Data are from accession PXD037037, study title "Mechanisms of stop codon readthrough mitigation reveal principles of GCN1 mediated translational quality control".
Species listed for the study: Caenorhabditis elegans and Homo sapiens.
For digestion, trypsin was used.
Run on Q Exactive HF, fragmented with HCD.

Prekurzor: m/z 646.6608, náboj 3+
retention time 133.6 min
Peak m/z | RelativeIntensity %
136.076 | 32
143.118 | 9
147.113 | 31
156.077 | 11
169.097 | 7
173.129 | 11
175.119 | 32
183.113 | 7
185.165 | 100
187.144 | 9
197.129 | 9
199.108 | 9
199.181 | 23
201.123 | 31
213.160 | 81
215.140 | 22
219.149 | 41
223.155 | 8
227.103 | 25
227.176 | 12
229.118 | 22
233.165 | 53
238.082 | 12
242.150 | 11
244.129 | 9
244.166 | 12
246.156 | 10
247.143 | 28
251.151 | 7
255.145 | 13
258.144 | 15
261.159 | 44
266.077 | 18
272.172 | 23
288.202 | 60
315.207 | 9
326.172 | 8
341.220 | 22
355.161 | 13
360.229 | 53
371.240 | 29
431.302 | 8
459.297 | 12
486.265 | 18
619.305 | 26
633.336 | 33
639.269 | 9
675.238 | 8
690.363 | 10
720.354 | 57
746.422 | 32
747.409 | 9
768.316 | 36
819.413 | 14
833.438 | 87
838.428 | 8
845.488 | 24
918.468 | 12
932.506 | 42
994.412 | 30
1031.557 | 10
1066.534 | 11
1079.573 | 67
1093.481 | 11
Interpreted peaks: b7 at 768.316, y5 at 633.336, y1 at 175.119, y6 at 746.422, b9 at 994.412, y3 at 371.240, y7 at 845.488, y2 at 272.172, y4 at 486.265, y2-NH3 at 255.145, b10 at 1093.481, b6 at 639.269, a2 at 223.155, b2 at 251.151
Best candidate: HIDGTDEPEVVIFDVPR - 99%
Elemental formula: C86H132N22O29
Calculated mass: 1936.9531 Da
Error: +3.9 ppm
Matched intensity: 20%
Cleavages seen: 11 of 16
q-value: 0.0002
From protein: Cation efflux protein cytoplasmic domain-containing protein (CELE_R02F11.3, Q5ZR77)
Protein's organism: Caenorhabditis elegans
Measured neutral mass: 1936.961 Da